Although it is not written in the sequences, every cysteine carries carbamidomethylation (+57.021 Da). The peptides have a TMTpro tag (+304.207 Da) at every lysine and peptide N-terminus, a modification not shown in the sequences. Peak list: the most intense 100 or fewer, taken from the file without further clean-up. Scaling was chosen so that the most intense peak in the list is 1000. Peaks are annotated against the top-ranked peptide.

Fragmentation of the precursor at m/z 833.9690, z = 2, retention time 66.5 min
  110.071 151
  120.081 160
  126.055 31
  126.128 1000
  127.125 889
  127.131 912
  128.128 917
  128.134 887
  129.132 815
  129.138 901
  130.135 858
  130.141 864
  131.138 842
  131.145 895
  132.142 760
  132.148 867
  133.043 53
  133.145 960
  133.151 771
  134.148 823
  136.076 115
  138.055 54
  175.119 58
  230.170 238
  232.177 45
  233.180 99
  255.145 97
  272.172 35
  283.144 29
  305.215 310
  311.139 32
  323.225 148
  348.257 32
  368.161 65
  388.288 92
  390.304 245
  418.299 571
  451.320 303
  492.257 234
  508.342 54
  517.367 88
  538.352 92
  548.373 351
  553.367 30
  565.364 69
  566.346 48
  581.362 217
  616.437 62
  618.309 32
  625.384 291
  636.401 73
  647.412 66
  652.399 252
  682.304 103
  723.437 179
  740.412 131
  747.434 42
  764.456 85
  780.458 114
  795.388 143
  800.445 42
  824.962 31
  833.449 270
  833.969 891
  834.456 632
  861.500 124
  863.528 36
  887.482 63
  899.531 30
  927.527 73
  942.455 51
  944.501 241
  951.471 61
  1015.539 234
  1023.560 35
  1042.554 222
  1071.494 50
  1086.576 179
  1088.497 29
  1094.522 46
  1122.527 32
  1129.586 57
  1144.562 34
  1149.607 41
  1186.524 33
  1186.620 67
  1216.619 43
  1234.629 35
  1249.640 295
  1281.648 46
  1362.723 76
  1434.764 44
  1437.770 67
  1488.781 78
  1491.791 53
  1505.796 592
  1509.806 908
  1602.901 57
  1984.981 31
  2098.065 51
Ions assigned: y1 +K at 451.320, y2 +S at 538.352, y3 +S at 625.384, y4 +D at 740.412, y5 +F at 887.482, y6 +G at 944.501, y7 +A at 1015.539, y8 +A at 1086.576, y9 +Y at 1249.640, b1 +I at 418.299, b2 +Y at 581.362, b3 +A at 652.399, b4 +A at 723.437, b5 +G at 780.458, b6 +F at 927.527, b7 +D at 1042.554, b8 +S at 1129.586, b9 +S at 1216.619, a1 at 390.304, a2 at 553.367, a6 at 899.531, precursor-H2O^2 at 824.962, precursor^2 at 833.969, F immonium at 120.081, Y immonium at 136.076, tag ion at 305.215, tag reporter at 126.128, tag reporter at 127.125, tag reporter at 127.131, tag reporter at 128.128, tag reporter at 128.134, tag reporter at 129.132, tag reporter at 129.138, tag reporter at 130.135, tag reporter at 130.141, tag reporter at 131.138, tag reporter at 131.145, tag reporter at 132.142, tag reporter at 132.148, tag reporter at 133.145, tag reporter at 133.151, tag reporter at 134.148
Putative IDs: {"IYAAGFDSSK": 0.99}
PTMs: only the fixed ones; Monoisotopic mass: 1665.9223 Da; Precursor error: +0.7 ppm; Share of listed intensity explained: 75%; Backbone bonds with an ion: 9 of 9; From protein: E3 ubiquitin-protein ligase pellino homolog (Peli1, A6JQ36); Protein positions: 153-162; Organism: Rattus norvegicus; Observed mass: 1665.923 Da

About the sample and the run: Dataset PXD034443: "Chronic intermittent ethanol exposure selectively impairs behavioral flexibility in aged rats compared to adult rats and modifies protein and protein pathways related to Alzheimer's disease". Species: Rattus norvegicus. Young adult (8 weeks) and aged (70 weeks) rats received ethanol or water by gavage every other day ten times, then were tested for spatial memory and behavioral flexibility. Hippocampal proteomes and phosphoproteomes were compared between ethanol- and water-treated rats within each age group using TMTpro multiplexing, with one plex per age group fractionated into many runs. Conditions of this sample: material: hippocampus; time: young adult (8 weeks old at start); tmt mix: ethanol gavage and water gavage rats; fraction: 11. Cleaved with trypsin. Instrument used: Q Exactive HF.